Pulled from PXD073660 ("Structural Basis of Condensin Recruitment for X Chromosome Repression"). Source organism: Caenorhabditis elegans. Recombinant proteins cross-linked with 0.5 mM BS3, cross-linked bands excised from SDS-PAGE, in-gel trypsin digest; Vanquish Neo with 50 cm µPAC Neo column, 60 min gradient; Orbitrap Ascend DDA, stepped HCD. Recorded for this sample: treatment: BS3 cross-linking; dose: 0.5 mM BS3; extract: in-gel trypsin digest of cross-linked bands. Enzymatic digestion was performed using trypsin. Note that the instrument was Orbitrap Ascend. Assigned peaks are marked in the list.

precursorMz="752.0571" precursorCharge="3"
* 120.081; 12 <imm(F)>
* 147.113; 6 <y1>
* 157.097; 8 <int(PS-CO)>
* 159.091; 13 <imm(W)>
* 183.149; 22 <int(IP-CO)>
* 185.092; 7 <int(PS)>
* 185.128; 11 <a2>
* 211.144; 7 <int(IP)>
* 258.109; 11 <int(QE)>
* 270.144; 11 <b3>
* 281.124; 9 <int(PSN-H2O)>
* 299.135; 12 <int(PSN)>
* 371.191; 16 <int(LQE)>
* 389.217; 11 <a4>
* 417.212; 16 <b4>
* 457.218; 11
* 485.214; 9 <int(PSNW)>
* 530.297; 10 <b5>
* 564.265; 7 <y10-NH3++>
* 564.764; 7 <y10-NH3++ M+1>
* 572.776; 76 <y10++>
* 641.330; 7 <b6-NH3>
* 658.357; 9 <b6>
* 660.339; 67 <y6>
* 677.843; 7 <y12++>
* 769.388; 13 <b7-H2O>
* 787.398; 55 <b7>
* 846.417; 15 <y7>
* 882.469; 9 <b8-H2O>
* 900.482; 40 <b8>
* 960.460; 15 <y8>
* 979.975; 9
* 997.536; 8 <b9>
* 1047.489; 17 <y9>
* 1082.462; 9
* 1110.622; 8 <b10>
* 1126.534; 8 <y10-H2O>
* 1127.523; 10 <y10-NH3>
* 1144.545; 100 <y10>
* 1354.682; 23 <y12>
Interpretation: [Acetyl]-GLGFLQEIPIPSNWPVDAMK (confidence 0.80)
Neutral mass: 2253.149 Da